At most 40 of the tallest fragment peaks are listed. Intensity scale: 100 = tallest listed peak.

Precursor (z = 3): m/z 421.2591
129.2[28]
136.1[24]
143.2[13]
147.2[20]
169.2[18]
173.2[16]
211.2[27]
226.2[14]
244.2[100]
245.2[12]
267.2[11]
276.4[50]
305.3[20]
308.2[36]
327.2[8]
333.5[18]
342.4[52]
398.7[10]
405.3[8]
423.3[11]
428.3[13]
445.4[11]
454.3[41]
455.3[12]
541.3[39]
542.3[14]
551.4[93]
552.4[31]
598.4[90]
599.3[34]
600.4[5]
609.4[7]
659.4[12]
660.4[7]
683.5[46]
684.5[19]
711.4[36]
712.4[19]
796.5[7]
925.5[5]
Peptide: GLRVDGLPPLPK
Probability correct: 99%
Modified residues: none; Calculated monoisotopic mass: 1260.7554 Da; Intensity explained: 62%; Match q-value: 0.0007; Source protein: Protein FAM89A (FAM89A, Q96GI7); Observed mass: 1260.755 Da; Stretches of unproven order: G1-R3, V4-D5, P9-L10
Labelled peaks: 147.2 y1; 244.2 y2; 454.3 y4; 551.4 y5; 276.4 y5^2+; 327.2 b3; 541.3 b5; 598.4 b6; 711.4 b7; 129.2 y1-H2O; 226.2 y2-H2O; 143.2 a2; 455.3 y4 isotope; 542.3 b5 isotope; 552.4 y5 isotope; 599.3 b6 isotope; 712.4 b7 isotope

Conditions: Species: Homo sapiens. GFP-Trap pull-down from transfected HEK cell lysates, on-bead trypsin/LysC digestion, C18 StageTip desalting; nanoLC C18 50 cm, 100 min gradient, Orbitrap Fusion with HCD and ion-trap MS/MS; Sequest HT/Proteome Discoverer search results (.msf). Recorded for this sample: strain: HEK; material: cell lysate; extract: GFP-Trap immunoprecipitation, on-bead trypsin/LysC digest; time: 2 days after transfection. Proteolysis was carried out with trypsin. Recorded with HCD fragmentation (instrument: Orbitrap Fusion). Fragment tolerance: 0.5 m/z.